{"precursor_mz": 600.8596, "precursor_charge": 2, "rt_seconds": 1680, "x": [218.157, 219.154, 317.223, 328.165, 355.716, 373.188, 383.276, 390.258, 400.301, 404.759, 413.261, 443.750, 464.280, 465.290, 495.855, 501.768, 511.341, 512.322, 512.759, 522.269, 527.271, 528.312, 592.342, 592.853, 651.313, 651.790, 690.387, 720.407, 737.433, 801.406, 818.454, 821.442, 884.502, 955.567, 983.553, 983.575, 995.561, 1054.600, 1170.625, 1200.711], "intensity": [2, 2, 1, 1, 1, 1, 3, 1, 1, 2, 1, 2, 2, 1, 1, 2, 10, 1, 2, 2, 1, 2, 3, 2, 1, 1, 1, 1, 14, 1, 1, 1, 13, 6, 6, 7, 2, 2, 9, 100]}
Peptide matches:
  RLIQPEFVAK (prob. 0.99)
Monoisotopic mass: 1199.7026 Da
Error: +1.7 ppm
Share of listed intensity explained: 75%
Cleavages seen: 6 of 9
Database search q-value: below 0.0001
Neutral mass: 1199.705 Da
Residues whose order the peaks leave open: R1-I3, P5-E6
Marked peaks: 317.223 y3; 383.276 b3; 464.280 y4; 511.341 b4; 592.342 precursor-17^2; 690.387 y6; 720.407 b6-17; 737.433 b6; 801.406 y7-17; 818.454 y7; 884.502 b7; 983.575 b8; 1054.600 b9; 1200.711 precursor

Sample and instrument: Species sampled: Caulobacter vibrioides NA1000. Conditions of this sample: strain: NA1000; medium: PYE. The digestion used trypsin. MS/MS acquired on timsTOF Pro.